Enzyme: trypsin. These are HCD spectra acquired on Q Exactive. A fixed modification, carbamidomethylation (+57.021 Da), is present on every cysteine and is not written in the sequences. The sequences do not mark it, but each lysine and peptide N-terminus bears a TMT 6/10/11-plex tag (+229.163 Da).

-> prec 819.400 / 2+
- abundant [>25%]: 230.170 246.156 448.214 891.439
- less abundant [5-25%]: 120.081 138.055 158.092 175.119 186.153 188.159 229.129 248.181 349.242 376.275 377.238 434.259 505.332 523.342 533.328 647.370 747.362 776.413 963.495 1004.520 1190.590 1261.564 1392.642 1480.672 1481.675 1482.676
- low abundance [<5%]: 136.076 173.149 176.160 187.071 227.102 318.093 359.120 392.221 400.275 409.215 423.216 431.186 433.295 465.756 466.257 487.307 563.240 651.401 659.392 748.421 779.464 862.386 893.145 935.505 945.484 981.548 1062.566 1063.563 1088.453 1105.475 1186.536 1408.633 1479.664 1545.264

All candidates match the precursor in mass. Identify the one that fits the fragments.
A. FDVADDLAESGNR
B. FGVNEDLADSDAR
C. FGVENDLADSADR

Option: B; peptide: FGVNEDLADSDAR.

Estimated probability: 99%
Fragment assignments: 246.156 is y2, 230.170 is intact tag, 891.439 is b6, 448.214 is y4, 747.362 is y7, 175.119 is y1, 533.328 is b3, 1190.590 is b9, 377.238 is b1, 434.259 is b2, 1392.642 is b11, 349.242 is a1, 647.370 is b4, 229.129 is y2-17, 158.092 is y1-17, 776.413 is b5, 505.332 is a3, 1004.520 is b7, 1261.564 is y12, 120.081 is imm(F), 563.240 is y5, 862.386 is y8, 1105.475 is y10, 748.421 is a5, 1088.453 is y10-17, 431.186 is y4-17, 359.120 is int(NED), 187.071 is int(AD), 318.093 is int(DSD), 1186.536 is y11-18